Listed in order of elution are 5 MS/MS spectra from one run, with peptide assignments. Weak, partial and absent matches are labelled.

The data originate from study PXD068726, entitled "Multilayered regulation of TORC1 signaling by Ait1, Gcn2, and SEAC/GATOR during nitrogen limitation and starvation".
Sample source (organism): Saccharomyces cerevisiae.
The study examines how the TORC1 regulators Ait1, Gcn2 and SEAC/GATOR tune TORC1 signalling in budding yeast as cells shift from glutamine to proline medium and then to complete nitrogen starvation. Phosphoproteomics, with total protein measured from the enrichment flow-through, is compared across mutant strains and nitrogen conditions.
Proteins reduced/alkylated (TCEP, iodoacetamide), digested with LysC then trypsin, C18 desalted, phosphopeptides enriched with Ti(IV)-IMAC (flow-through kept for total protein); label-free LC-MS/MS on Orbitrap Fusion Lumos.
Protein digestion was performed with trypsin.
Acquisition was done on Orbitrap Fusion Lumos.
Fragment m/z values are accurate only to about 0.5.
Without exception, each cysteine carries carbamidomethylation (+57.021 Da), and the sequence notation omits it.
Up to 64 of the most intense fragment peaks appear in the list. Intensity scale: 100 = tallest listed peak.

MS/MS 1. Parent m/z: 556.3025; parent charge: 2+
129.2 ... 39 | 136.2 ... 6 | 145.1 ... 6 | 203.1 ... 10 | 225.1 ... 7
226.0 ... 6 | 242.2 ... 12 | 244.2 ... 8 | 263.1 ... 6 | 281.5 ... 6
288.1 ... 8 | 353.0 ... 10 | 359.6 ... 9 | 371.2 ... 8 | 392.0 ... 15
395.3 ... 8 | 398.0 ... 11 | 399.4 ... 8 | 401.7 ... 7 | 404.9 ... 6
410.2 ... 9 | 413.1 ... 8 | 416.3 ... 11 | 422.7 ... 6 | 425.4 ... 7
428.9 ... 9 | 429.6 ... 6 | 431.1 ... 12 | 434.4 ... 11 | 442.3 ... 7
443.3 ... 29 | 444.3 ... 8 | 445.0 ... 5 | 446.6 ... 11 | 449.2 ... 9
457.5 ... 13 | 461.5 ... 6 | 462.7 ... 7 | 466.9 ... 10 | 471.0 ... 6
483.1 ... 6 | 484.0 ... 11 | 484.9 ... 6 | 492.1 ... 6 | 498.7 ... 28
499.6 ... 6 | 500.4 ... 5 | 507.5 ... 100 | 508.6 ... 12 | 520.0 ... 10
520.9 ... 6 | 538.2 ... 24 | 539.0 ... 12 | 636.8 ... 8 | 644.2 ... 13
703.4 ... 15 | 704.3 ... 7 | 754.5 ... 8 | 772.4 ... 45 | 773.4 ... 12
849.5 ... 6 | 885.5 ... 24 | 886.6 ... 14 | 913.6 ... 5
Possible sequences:
1. KLS(ph)SAELRK (0.95)
Elemental formula: C44H83N14O17P
Mass error: +9.5 ppm
Share of listed intensity explained: 41%
Bond coverage: 3 of 8
Neutral mass: 1110.590 Da
Residues the ladder does not order: K1-L2, S4-E6, L7-K9
Interpreted peaks: 507.5 = parent-H3PO4++; 772.4 = y7-H3PO4+; 129.2 = y1-H2O+; 885.5 = y8-H3PO4+; 703.4 = y6+; 392.0 = b3-NH3+; 886.6 = y8-H3PO4+ 13C; 773.4 = y7-H3PO4+ 13C; 242.2 = b2+; 416.3 = y3+; 434.4 = b8-H3PO4++; 399.4 = y3-NH3+; 225.1 = b2-NH3+; 704.3 = y6+ 13C

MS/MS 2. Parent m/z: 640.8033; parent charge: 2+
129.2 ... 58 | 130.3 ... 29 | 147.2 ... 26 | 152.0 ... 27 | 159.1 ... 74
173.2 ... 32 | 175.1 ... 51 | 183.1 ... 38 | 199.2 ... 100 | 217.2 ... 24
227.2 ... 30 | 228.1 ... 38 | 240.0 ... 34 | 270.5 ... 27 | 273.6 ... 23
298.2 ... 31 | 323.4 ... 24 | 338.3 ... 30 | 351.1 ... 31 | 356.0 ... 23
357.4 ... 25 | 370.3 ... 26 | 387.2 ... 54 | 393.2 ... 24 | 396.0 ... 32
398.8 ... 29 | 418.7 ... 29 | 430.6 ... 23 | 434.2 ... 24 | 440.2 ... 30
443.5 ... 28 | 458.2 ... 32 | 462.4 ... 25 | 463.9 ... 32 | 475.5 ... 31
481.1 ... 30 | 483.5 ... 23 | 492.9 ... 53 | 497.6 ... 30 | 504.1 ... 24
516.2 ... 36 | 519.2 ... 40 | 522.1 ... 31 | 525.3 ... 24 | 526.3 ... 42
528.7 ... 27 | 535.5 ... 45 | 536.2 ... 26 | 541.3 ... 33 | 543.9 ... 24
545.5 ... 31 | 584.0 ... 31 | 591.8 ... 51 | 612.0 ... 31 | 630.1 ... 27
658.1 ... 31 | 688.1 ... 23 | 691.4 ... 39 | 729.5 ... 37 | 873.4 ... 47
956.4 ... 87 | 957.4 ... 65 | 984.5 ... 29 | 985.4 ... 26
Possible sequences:
1. ILT(ph)GSVNEPDR (0.95)
Elemental formula: C50H86N15O22P
Mass error: +8.7 ppm
Share of listed intensity explained: 26%
Bond coverage: 7 of 10
From protein: Polyamine transporter 1 (TPO1, Q07824)
Neutral mass: 1279.592 Da
Residues the ladder does not order: G4-S5, P9-D10
Interpreted peaks: 199.2 = a2+; 956.4 = y9-H3PO4+; 957.4 = y9-H3PO4+ 13C; 387.2 = y3+; 591.8 = parent-H3PO4++; 175.1 = y1+; 873.4 = y8+; 729.5 = y6+; 516.2 = y4+; 227.2 = b2+; 630.1 = y5+

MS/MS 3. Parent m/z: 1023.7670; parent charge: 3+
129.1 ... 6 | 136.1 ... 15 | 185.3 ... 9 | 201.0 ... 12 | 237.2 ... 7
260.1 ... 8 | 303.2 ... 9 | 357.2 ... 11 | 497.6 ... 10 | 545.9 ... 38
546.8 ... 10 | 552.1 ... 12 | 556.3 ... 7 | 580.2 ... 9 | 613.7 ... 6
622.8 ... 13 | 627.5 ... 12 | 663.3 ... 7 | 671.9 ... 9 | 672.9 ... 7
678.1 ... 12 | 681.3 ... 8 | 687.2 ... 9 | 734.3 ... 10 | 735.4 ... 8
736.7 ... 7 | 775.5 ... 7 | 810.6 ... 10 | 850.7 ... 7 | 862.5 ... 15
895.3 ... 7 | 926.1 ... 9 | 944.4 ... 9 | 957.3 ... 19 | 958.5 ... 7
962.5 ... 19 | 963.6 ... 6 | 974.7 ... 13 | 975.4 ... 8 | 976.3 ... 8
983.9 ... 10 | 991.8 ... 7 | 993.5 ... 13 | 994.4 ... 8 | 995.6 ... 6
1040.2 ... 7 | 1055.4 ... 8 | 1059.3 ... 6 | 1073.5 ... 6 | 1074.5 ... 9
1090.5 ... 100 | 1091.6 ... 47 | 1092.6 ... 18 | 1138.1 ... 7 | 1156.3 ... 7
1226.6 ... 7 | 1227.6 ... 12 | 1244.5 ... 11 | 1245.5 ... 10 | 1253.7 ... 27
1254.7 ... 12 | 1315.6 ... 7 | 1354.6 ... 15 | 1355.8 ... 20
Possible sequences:
1. S(ph)DEEHTFETADAGSSATYPMQCSALRK (0.80)
2. SDEEHT(ph)FETADAGSSATYPMQCSALRK (0.15)
3. SDEEHTFET(ph)ADAGSSATYPMQCSALRK (0.05)
From protein: Eukaryotic translation initiation factor 5A-1 (HYP2, P23301)
Neutral mass: 3068.279 Da
Interpreted peaks (first sequence): 1090.5 = y9+; 1091.6 = y9+ 13C; 545.9 = y9++; 1253.7 = y10+; 957.3 = b8-H3PO4+ or y18++; 136.1 = immonium Y; 1354.6 = y11+; 862.5 = y7+; 622.8 = b11-H3PO4++; 993.5 = y8+; 1227.6 = b10+; 1254.7 = y10+ 13C; 678.1 = b5+; 627.5 = y10++; 1244.5 = b11-H3PO4+; 734.3 = y6+; 1245.5 = b11-H3PO4+ 13C; 580.2 = b5-H3PO4+; 671.9 = b11++; 687.2 = b13-H3PO4++; 303.2 = y2+; 994.4 = y8+ 13C; 681.3 = b6-H3PO4+; 1315.6 = b12-H3PO4+; 1156.3 = b9+; 556.3 = y5-H2O+; 129.1 = y1-H2O+; 1073.5 = y9-NH3+

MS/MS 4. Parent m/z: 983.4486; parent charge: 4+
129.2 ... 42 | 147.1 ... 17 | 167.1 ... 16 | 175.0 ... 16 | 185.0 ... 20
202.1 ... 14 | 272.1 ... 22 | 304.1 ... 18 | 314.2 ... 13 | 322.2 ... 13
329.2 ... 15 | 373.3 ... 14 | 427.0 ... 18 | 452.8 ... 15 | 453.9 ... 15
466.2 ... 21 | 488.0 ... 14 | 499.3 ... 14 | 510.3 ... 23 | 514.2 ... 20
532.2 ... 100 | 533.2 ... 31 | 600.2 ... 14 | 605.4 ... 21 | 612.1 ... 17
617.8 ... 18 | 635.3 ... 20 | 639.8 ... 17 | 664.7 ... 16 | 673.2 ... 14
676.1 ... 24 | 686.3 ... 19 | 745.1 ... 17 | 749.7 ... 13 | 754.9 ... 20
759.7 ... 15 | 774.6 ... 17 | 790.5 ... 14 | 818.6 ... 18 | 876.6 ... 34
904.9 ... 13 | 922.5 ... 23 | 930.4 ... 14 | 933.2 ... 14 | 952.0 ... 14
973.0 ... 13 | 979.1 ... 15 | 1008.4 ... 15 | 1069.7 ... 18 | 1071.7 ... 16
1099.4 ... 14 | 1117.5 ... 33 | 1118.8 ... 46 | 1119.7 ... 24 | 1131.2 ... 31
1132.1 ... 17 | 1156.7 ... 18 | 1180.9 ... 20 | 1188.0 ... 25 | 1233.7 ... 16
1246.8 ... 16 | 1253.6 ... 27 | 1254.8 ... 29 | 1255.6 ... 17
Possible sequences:
1. SSDSNDSNPSFSFSIPSKNT(ph)PDASKPSFSFGVPNSSK (0.30)
2. SSDSNDSNPSFSFSIPS(ph)KNTPDASKPSFSFGVPNSSK (0.15)
3. SSDSNDSNPSFSFS(ph)IPSKNTPDASKPSFSFGVPNSSK (0.15)
4. SSDSNDSNPSFS(ph)FSIPSKNTPDASKPSFSFGVPNSSK (0.10)
Neutral mass: 3929.765 Da
Interpreted peaks (first sequence): 532.2 = y5+; 129.2 = y1-H2O+; 876.6 = y17++; 533.2 = y5+ 13C; 1131.2 = y22-H3PO4++ or y21++; 1253.6 = y12+; 922.5 = y9+; 272.1 = b3-H2O+; 1156.7 = y11+; 1069.7 = y10+; 147.1 = y1+ or a2+; 175.0 = b2+; 979.1 = parent-H2O++++

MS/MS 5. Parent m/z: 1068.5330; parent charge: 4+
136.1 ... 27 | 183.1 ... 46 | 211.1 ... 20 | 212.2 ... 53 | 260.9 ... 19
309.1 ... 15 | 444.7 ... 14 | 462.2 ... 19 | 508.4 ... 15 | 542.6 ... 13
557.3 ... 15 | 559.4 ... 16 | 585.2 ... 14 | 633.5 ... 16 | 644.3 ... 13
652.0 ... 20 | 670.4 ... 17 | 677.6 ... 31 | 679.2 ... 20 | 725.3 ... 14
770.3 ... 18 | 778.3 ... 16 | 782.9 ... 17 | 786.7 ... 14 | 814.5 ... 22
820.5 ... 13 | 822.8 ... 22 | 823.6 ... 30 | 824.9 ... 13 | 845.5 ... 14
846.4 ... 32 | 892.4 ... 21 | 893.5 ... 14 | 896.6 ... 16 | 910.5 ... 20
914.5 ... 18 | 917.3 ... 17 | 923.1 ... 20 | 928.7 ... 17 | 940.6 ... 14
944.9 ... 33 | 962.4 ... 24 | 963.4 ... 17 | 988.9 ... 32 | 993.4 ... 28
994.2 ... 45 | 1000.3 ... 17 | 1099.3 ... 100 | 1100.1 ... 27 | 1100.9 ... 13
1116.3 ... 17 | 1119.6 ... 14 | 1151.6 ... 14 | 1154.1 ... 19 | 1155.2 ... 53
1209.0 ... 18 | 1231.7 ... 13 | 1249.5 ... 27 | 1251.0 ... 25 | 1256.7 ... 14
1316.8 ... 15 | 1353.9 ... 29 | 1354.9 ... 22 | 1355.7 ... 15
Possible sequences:
1. KESPTTYGAAY(ph)PYGGPLLQPNPIMPGHPHNISSPIYGIR (0.35)
2. KESPTTYGAAYPY(ph)GGPLLQPNPIMPGHPHNISSPIYGIR (0.20)
3. KES(ph)PTTYGAAYPYGGPLLQPNPIMPGHPHNISSPIYGIR (0.15)
4. KESPTTY(ph)GAAYPYGGPLLQPNPIMPGHPHNISSPIYGIR (0.10)
From protein: Pumilio homology domain family member 4 (PUF4, P25339)
Neutral mass: 4270.103 Da
Interpreted peaks (first sequence): 1099.3 = y20++; 944.9 = y17++; 846.4 = b8-H2O+; 677.6 = y12++; 1249.5 = b11+; 136.1 = immonium Y; 892.4 = y8+; 917.3 = b9-H2O+ or b17++; 508.4 = y4+; 893.5 = y8+ 13C; 1119.6 = y10+; 1256.7 = y11+; 644.3 = b6+